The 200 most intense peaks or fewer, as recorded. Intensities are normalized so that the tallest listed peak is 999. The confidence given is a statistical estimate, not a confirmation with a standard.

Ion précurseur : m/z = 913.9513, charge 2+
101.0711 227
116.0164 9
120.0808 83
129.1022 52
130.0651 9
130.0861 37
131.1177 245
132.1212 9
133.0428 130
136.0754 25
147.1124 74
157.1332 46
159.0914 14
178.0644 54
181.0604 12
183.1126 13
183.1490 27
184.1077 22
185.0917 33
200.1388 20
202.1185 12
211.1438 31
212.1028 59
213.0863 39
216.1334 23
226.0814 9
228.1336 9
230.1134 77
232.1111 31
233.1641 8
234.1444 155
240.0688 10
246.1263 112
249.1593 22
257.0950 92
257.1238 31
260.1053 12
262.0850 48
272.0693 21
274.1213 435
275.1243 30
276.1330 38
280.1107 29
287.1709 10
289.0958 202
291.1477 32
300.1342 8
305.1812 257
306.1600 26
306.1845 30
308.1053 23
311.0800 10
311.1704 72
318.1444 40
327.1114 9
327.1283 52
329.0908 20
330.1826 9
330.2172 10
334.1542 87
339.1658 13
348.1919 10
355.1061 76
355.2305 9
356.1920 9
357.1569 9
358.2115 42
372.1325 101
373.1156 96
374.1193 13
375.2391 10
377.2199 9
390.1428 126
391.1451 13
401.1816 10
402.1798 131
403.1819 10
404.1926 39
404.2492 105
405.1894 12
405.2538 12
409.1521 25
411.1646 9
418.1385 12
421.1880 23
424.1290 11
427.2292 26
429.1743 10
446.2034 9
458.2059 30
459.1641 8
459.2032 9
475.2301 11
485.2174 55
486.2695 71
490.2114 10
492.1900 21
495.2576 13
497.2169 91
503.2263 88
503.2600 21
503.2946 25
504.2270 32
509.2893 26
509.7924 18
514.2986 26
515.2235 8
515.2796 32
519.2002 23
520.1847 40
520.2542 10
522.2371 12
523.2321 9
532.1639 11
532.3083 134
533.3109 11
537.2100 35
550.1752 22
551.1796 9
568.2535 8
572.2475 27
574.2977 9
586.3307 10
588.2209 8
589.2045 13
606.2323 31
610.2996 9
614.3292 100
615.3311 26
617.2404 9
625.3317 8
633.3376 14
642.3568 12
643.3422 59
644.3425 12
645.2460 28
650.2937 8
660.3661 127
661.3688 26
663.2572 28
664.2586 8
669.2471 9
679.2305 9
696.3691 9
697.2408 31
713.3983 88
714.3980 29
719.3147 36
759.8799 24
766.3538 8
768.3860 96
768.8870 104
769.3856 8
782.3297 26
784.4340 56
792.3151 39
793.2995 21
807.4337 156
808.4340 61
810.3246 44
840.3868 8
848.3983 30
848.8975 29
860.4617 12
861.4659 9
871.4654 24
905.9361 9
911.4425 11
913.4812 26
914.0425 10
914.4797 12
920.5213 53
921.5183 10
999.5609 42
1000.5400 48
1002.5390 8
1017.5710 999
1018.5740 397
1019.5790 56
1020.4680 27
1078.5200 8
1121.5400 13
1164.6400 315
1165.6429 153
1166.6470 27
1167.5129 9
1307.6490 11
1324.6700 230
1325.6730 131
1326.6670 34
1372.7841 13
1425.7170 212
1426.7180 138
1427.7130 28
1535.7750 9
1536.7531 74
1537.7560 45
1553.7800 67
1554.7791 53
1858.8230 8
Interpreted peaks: 147.11 [y1], 234.14 [y2], 305.18 [y3], 404.25 [y4], 532.31 [y5], 660.37 [y6], 807.43 [y7], 920.52 [y8], 1017.57 [y9], 509.29 [y9^2], 1164.64 [y10], 1324.67 [y11], 1425.72 [y12], 1553.78 [y13], 274.12 [b2], 402.18 [b3], 503.23 [b4], 663.26 [b5], 810.32 [b6], 1020.47 [b8], 129.10 [y1-H2O], 130.09 [y1-NH3], 216.13 [y2-H2O], 287.17 [y3-H2O], 514.30 [y5-H2O], 515.28 [y5-NH3], 642.36 [y6-H2O], 643.34 [y6-NH3], 999.56 [y9-H2O], 1000.54 [y9-NH3], 1307.65 [y11-NH3], 1535.78 [y13-H2O], 1536.75 [y13-NH3], 768.39 [y13-H2O^2], 848.40 [y14-H2O^2], 485.22 [b4-H2O], 645.25 [b5-H2O], 792.32 [b6-H2O], 793.30 [b6-NH3], 246.13 [a2], 475.23 [a4], 782.33 [a6], 183.15 [internal PL-CO], 200.14 [internal QV-CO], 202.12 [internal QT-CO], 211.14 [internal PL], 212.10 [internal QT-H2O], 228.13 [internal QV], 230.11 [internal QT], 257.12 [internal QQ], 262.09 [internal TC[Carbamidomethyl]], 276.13 [internal FQ], 280.11 [internal C[Carbamidomethyl]F-CO], 289.10 [internal C[Carbamidomethyl]Q], 308.11 [internal C[Carbamidomethyl]F], 356.19 [internal QQV], 358.21 [internal FPL], 372.13 [internal C[Carbamidomethyl]QT-H2O], 390.14 [internal C[Carbamidomethyl]QT], 391.15 [internal TC[Carbamidomethyl]F-H2O], 404.19 [internal FQQ], 409.15 [internal TC[Carbamidomethyl]F], 427.23 [internal QQVA], 486.27 [internal PLFQ], 503.26 [internal FQQV], 537.21 [internal QTC[Carbamidomethyl]F], 550.18 [internal C[Carbamidomethyl]QTC[Carbamidomethyl]], 614.33 [internal PLFQQ], 713.40 [internal PLFQQV], 101.07 [imm. Q], 120.08 [imm. F], 133.04 [imm. C(cam)], 275.12 [b2 isotope], 306.18 [y3 isotope], 403.18 [b3 isotope], 405.25 [y4 isotope], 504.23 [b4 isotope], 509.79 [y9^2 isotope], 533.31 [y5 isotope], 551.18 [internal C[Carbamidomethyl]QTC[Carbamidomethyl] isotope], 615.33 [internal PLFQQ isotope], 644.34 [y6-NH3 isotope], 661.37 [y6 isotope], 664.26 [b5 isotope], 714.40 [internal PLFQQV isotope], 768.89 [y13-H2O^2 isotope], 769.39 [y13-H2O^2 2nd isotope], 808.43 [y7 isotope], 848.90 [y14-H2O^2 isotope], 921.52 [y8 isotope], 1018.57 [y9 isotope], 1019.58 [y9 2nd isotope], 1165.64 [y10 isotope], 1166.65 [y10 2nd isotope], 1325.67 [y11 isotope], 1326.67 [y11 2nd isotope], 1426.72 [y12 isotope], 1427.71 [y12 2nd isotope], 1537.76 [y13-NH3 isotope], 1554.78 [y13 isotope]
Best match: LC[Carbamidomethyl]QTC[Carbamidomethyl]FPLFQQVASK
Estimated probability: 99%
Modified residues: carbamidomethylation on C2 and carbamidomethylation on C5; Bond coverage: 13 of 14; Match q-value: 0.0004; Protein's organism: Equus caballus

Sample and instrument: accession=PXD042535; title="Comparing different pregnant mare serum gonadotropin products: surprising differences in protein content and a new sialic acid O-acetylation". Derived from Equus caballus. Digestion protease: trypsin. Data were collected on Q Exactive.